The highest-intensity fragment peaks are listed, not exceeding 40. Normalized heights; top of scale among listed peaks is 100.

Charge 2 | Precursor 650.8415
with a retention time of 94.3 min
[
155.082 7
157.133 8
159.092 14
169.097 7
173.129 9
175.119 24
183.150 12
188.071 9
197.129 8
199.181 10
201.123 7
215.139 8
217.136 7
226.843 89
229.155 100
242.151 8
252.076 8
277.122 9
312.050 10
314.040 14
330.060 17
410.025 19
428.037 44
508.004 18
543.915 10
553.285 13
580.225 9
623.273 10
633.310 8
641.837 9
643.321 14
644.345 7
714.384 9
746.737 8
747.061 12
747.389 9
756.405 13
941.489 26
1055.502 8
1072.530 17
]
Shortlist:
  YHTQLLGQMPL (80%)
Neutral mass: 1299.668 Da
Fragment assignments:
mz,ion
229.155,y2
643.321,b5
756.405,b6
941.489,b8
1072.530,b9
1055.502,b9-NH3
641.837,precursor-H2O^2

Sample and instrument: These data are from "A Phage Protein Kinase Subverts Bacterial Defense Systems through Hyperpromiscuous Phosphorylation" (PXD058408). Sample origin: Escherichia coli. Conditions of this sample: material: cells. The protein sample was treated with trypsin for digestion. Fragmentation technique: HCD.